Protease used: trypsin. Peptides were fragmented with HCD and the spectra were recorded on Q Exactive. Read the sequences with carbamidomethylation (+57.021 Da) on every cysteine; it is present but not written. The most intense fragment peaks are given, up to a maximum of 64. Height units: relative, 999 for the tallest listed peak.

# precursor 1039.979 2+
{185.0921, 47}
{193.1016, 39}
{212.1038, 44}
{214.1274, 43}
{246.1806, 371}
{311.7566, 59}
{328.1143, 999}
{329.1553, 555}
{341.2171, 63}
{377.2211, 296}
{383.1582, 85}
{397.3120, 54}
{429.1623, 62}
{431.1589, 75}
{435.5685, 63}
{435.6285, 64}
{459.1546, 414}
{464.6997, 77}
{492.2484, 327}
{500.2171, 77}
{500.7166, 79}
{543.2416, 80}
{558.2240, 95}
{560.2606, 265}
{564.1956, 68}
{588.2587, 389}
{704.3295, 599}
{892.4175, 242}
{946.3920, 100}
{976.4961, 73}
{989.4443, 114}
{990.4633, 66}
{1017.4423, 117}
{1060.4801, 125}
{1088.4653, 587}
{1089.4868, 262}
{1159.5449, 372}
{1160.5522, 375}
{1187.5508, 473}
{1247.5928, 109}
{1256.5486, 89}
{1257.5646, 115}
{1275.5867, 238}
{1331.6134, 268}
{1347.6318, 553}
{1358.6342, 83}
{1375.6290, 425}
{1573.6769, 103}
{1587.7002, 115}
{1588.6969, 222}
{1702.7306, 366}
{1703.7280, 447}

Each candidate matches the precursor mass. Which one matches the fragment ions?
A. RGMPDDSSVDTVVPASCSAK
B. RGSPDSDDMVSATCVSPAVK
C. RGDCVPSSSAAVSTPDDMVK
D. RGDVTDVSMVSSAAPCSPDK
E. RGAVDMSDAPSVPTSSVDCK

Candidate C.

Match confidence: near certain, 99%
Peaks accounted for: 246.18 y2 +VK, 377.22 y3 +M, 492.25 y4 +D, 704.33 y6 +PD, 892.42 y8 +ST, 214.13 b2 +RG, 329.16 b3 +D, 588.26 b5 +CV, 946.39 b9, 1017.44 b10 +A, 1088.47 b11 +A, 1187.55 b12 +V, 1375.63 b14 +ST, 1587.70 b16 +PD, 1702.73 b17 +D, 500.22 b10-H2O^2+, 500.72 b10-NH3^2+, 1256.55 b13-H2O, 1257.56 b13-NH3, 560.26 a5, 989.44 a10, 1060.48 a11, 1159.54 a12, 1347.63 a14, 185.09 int(PS), 328.11 int(PDD), 429.16 int(TPDD), 459.15 int(PDDM), 558.22 int(PDDMV), 1160.55 a12 M+1, 1703.73 b17 M+1